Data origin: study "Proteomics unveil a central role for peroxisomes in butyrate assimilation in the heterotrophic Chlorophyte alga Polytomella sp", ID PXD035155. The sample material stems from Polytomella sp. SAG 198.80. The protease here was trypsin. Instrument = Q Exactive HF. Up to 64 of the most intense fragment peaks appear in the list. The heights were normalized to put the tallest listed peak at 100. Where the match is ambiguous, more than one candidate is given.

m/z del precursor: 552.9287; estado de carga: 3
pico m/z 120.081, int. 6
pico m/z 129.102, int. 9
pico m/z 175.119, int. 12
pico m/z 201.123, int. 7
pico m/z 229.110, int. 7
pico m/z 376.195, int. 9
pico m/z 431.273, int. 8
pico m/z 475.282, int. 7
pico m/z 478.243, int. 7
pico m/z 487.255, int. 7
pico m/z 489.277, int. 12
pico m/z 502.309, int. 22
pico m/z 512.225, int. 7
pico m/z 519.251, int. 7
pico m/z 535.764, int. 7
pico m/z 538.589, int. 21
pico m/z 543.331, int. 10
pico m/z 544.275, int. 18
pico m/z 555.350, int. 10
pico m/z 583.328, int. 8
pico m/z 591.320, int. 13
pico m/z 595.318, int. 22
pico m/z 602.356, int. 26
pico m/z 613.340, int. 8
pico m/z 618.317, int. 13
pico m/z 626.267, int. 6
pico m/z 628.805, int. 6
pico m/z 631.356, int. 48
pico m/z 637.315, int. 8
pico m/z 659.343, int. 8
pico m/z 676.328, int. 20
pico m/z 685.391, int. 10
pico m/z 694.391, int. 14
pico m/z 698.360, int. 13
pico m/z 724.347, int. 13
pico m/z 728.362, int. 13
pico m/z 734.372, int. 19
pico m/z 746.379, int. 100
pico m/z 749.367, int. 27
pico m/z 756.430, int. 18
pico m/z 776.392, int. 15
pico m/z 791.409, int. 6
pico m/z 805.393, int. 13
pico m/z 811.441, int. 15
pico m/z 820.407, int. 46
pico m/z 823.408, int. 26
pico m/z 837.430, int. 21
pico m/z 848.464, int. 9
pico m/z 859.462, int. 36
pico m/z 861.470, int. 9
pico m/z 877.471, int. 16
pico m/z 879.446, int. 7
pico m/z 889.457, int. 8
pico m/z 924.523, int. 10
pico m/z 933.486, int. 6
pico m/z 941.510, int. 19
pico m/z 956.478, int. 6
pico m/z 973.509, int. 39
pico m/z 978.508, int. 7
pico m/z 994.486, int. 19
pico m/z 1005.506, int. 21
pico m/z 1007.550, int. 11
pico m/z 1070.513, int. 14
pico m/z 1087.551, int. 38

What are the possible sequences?
- DGPNWNNLDEAQKR - 0.99

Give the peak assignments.
175.119: y1 | 431.273: y3 | 502.309: y4 | 631.356: y5 | 746.379: y6 | 859.462: y7 | 973.509: y8 | 487.255: y8++ | 1087.551: y9 | 544.275: y9++ | 637.315: y10++ | 613.340: y5-H2O | 728.362: y6-H2O | 956.478: y8-NH3 | 1070.513: y9-NH3 | 535.764: y9-NH3++ | 628.805: y10-NH3++ | 512.225: internal PNWN | 626.267: internal PNWNN